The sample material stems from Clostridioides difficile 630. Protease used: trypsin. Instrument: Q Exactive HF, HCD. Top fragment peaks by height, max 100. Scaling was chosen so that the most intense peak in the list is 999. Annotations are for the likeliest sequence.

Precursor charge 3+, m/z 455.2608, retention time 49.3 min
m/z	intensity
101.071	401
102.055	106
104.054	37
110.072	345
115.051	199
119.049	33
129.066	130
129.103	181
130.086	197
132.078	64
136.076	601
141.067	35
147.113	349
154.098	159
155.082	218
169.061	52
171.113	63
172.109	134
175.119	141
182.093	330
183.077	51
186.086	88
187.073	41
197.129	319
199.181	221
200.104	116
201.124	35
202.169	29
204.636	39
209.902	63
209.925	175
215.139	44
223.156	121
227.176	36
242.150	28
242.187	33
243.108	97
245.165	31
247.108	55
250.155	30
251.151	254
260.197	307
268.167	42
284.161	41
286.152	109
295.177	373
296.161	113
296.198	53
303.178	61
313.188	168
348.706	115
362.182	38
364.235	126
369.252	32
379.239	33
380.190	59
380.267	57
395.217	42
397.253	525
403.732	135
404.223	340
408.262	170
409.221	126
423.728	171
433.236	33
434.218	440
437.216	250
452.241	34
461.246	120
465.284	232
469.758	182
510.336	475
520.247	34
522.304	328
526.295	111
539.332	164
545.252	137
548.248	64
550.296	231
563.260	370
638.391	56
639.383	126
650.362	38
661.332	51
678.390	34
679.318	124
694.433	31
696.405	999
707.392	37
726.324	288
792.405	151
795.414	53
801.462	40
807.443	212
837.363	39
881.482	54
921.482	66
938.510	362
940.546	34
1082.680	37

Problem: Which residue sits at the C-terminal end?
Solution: Lysine [K].

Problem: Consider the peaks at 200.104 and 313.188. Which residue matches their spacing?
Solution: They sit 113.084 apart, and that matches leucine or isoleucine (L/I) (residue mass 113.084).

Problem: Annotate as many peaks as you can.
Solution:
147.113 y1+ +K
260.197 y2+ +I
397.253 y3+ +H
510.336 y4+ +L
639.383 y5+ +E
696.405 y6+ +G
348.706 y6++
881.482 y8+ +GQ
938.510 y9+ +G
469.758 y9++
526.295 y10++ +L
200.104 b2+ +QA
313.188 b3+ +L
129.103 y1-H2O+
130.086 y1-NH3+
242.187 y2-H2O+
678.390 y6-H2O+
807.443 y7-NH3+
403.732 y7-H2O++
404.223 y7-NH3++
921.482 y9-NH3+
461.246 y9-NH3++
182.093 b2-H2O+
183.077 b2-NH3+
295.177 b3-H2O+
296.161 b3-NH3+
408.262 b4-H2O+
465.284 b5-H2O+
522.304 b6-H2O+
650.362 b7-H2O+
707.392 b8-H2O+
101.071 a1+
172.109 a2+
115.051 int. GG
169.061 int. GE-H2O
171.113 int. LG
186.086 int. GQ
187.073 int. GE
199.181 int. LL-CO
223.156 int. LH-CO
227.176 int. LL
243.108 int. GGQ
251.151 int. LH
362.182 int. ELH-H2O
364.235 int. LHI
380.190 int. ELH
437.216 int. GELH
102.055 immonium E
110.072 immonium H

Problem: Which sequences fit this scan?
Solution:
1) QALLGGQGELHIK: confident, 99%

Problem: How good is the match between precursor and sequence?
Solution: Compared with the calculated m/z (455.2613), the error amounts to -1.0 ppm.

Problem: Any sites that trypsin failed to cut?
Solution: No missed cleavages.

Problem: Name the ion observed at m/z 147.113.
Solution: That's y1+ at m/z 147.113, in other words the last residue (K), charge 1+.